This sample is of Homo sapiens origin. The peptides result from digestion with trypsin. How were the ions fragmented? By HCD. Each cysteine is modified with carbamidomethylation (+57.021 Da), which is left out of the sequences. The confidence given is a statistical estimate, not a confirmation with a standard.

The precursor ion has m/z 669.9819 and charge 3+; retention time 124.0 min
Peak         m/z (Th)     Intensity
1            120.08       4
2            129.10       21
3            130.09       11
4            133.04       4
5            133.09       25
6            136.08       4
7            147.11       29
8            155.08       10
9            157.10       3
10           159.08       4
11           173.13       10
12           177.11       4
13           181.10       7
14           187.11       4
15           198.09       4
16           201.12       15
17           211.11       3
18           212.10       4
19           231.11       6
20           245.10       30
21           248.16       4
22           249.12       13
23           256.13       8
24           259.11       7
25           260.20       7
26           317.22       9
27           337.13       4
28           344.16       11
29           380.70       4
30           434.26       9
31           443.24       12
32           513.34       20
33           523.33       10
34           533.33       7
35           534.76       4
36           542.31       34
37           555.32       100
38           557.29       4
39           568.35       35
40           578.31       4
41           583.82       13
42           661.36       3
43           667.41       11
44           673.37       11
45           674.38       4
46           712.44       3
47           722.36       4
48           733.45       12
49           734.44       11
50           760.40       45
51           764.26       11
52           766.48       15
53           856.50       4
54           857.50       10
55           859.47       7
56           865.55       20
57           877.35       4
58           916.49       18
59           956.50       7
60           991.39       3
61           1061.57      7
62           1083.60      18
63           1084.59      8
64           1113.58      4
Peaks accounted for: 147.11 is y1 +K | 260.20 is y2 +I | 317.22 is y3 +G | 513.34 is y5 +PV | 673.37 is y6 +C | 760.40 is y7 +S | 380.70 is y7^2+ | 859.47 is y8 +V | 916.49 is y9 +G | 212.10 is b2 +NP | 764.26 is b7 | 877.35 is b8 +L | 991.39 is b10 +GG | 129.10 is y1-H2O | 130.09 is y1-NH3 | 1113.58 is y12-H2O | 557.29 is y12-H2O^2+ | 722.36 is y15-H2O^2+ | 133.04 is C(cam) immonium | 136.08 is Y immonium
Peptide: NPN[Deamidated]GYCGLGGTGVSCPVGIK 90%; else N[Deamidated]PNGYCGLGGTGVSCPVGIK 10%
Same sequence; the site is what is uncertain.
Mods: deamidation on N3
Calculated monoisotopic mass: 2006.9190 Da
Precursor error: +2.4 ppm
Intensity explained: 29%
Bond coverage: 12 of 19
Protein: Mitochondrial peptide methionine sulfoxide reductase (MSRA, Q9UJ68)
Position in protein: 215-234
Taxon: Homo sapiens
Neutral mass: 2006.924 Da
Order taken from the database: N1-P2, N3-G7, P16-V17